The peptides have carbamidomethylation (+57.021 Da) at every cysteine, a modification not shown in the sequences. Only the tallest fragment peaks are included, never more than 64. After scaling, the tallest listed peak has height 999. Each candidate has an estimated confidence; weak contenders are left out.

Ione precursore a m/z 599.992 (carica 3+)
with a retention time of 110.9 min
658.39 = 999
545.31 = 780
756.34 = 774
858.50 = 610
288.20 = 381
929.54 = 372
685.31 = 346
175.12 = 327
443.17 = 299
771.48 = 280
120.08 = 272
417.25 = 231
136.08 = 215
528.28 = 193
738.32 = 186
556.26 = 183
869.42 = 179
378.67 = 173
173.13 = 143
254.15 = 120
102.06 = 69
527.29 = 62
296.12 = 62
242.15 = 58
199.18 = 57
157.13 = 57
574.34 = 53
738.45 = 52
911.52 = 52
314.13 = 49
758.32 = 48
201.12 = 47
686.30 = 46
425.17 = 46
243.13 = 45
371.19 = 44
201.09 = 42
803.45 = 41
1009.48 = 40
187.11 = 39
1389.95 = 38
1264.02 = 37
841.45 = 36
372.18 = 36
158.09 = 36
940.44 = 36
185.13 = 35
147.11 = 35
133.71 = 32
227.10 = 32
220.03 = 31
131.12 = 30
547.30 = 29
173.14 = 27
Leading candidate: PSEELEALASLLQELR
Confidence: very strong, 99%
Close rivals: none
PTMs: none; Calculated mass: 1796.9520 Da; Explained intensity: 83%; Cleavages seen: 13 of 15; Protein's organism: Homo sapiens; Order taken from the database: P1-E3
Peaks accounted for:
ion	m/z
y5+	658.39
y4+	545.31
b7+	756.34
y7+	858.50
y2+	288.20
y8+	929.54
b6+	685.31
y1+	175.12
b4+	443.17
y6+	771.48
y3+	417.25
y4-NH3+	528.28
b7-H2O+	738.32
b5+	556.26
b8+	869.42
internal SL-CO	173.13
imm. E	102.06
y4-H2O+	527.29
b3-H2O+	296.12
internal LQ	242.15
internal AL-CO	157.13
y8-H2O+	911.52
b3+	314.13
internal SL	201.12
b4-H2O+	425.17
internal EL	243.13
internal LQE	371.19
internal EA	201.09
b10-H2O+	1009.48
internal EEL	372.18
y1-NH3+	158.09
internal AL	185.13

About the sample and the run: The sample was obtained from Homo sapiens. Sample details: material: cerebrospinal fluid; method: label-free nanoLC-MS/MS, Q Exactive DDA Top12. Fragmented using HCD.